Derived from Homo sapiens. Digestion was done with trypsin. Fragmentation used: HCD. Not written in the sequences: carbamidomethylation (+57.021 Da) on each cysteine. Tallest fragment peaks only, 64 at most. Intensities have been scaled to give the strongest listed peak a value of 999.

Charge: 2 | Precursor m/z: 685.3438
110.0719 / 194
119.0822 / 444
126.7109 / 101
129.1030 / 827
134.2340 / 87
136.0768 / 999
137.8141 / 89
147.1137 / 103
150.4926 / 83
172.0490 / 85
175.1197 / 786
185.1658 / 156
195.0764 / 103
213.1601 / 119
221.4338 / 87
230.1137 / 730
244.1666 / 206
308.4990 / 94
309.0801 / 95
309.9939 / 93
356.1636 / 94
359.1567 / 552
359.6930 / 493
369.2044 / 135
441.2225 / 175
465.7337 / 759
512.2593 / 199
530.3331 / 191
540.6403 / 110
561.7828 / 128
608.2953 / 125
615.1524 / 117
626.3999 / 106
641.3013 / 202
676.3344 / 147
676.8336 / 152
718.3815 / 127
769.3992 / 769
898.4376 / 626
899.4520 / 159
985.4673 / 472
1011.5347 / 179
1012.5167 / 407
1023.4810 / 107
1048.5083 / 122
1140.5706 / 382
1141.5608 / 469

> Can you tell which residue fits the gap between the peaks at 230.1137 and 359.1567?
They sit 129.0430 apart, and that matches glutamate (E) (residue mass 129.0426).

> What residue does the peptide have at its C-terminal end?
Arginine [R].

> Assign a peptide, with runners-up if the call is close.
1) TQELEKEAHER (prob. 99%)

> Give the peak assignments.
110.0719 immonium H
175.1197 y1
230.1137 b2
359.1567 b3
441.2225 y3
512.2593 y4
561.7828 y9-H2O²⁺
641.3013 y5
676.3344 p-H2O²⁺
676.8336 p-NH3²⁺
769.3992 y6
898.4376 y7
1011.5347 y8
1048.5083 b9-H2O
1140.5706 y9

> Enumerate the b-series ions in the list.
b2 and b3.